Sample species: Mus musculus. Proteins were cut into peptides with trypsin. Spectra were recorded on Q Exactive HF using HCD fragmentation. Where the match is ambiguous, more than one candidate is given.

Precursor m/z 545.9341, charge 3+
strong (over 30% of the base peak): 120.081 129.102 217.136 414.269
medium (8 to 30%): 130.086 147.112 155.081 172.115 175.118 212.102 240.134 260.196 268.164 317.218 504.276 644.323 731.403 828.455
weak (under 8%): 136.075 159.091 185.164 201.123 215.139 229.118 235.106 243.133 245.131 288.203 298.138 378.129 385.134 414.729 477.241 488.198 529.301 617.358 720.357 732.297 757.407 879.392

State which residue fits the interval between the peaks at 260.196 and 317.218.
The distance between the peaks is 57.022, which fits the residue mass of glycine (G), 57.021.

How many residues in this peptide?
A total of 14 residues.

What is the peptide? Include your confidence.
* MLEKDDFIDDPGLK, 0.99

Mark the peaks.
147.11 y1; 260.20 y2; 317.22 y3; 414.27 y4; 529.30 y5; 644.32 y6; 757.41 y7; 245.13 b2; 879.39 b7; 129.10 y1-H2O; 130.09 y1-NH3; 217.14 a2; 155.08 PG internal; 201.12 ID-CO internal; 215.14 LE-CO internal; 229.12 ID internal; 243.13 LE internal; 268.16 PGL internal; 378.13 DDF internal; 385.13 DDPG internal; 488.20 EKDD internal; 120.08 immonium F

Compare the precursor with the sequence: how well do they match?
The calculated m/z equals 545.9360; accordingly, the error equals -3.5 ppm.

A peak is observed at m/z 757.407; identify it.
The m/z 757.407 peak is y7, meaning the last 7 residues (IDDPGLK), charge 1+.

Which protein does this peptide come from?
DNA-directed RNA polymerase III subunit RPC4 (Polr3d, Q91WD1), residues 157 to 170.